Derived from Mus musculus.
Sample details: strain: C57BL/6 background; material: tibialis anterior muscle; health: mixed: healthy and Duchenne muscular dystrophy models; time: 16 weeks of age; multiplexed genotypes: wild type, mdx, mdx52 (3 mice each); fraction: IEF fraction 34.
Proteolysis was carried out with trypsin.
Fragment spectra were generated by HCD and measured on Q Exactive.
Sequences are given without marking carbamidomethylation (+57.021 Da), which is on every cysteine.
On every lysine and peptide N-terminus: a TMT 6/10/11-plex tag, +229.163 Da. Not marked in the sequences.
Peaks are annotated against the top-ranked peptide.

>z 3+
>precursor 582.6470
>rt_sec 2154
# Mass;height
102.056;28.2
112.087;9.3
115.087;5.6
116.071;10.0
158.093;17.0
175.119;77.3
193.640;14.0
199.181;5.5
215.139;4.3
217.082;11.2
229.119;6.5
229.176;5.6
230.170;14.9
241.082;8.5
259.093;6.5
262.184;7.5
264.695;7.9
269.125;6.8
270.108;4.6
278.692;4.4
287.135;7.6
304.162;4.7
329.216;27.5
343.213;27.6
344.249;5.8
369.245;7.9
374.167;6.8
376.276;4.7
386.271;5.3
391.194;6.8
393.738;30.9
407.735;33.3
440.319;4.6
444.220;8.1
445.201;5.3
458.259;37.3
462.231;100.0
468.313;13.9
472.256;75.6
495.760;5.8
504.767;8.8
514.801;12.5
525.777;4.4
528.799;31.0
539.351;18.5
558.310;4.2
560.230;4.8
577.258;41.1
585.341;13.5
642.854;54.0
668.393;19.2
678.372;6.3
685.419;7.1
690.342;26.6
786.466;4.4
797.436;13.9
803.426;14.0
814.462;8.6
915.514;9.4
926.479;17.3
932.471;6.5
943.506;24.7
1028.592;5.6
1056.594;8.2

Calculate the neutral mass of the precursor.
Using (m/z − 1.00728) × 3, the mass is 1744.919 Da.

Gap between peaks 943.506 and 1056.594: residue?
The gap is 113.088, which matches leucine or isoleucine (L/I), residue mass 113.084.

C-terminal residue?
R (arginine).

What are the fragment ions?
- y1 +R, 175.119
- y2 +E, 304.162
- y3 +S, 391.194
- y4 +A, 462.231
- y5 +D, 577.258
- y6 +L, 690.342
- y7 +L, 803.426
- y8 +E, 932.471
- b1 +R, 386.271
- b1^2+, 193.640
- b3^2+ +VA, 278.692
- b4 +E, 685.419
- b4^2+, 343.213
- b5 +Q[Deamidated], 814.462
- b5^2+, 407.735
- b6 +E, 943.506
- b6^2+, 472.256
- b7 +L, 1056.594
- b7^2+, 528.799
- b8^2+ +L, 585.341
- b9^2+ +D, 642.854
- b10^2+ +A, 678.372
- y1-17, 158.093
- y2-17, 287.135
- y3-17, 374.167
- y4-18, 444.220
- y4-17, 445.201
- y5-17, 560.230
- b2-17, 468.313
- b3-17, 539.351
- b4-17, 668.393
- b5-17, 797.436
- b6-17, 926.479
- a5, 786.466
- a6, 915.514
- a7, 1028.592
- int. SE, 217.082
- int. LD, 229.119
- int. EQ[Deamidated]-18, 241.082
- int. EQ[Deamidated], 259.093
- immonium E, 102.056
- immonium R-17, 112.087
- whole tag, 230.170

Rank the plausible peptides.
{"RVAEQ[Deamidated]ELLDASER": 0.99}

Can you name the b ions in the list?
b1, b3, b4, b5, b6, b7, b8, b9 and b10.

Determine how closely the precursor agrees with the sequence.
The expected m/z is 582.6459, making the error +1.9 ppm.

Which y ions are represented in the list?
y1, y2, y3, y4, y5, y6, y7 and y8.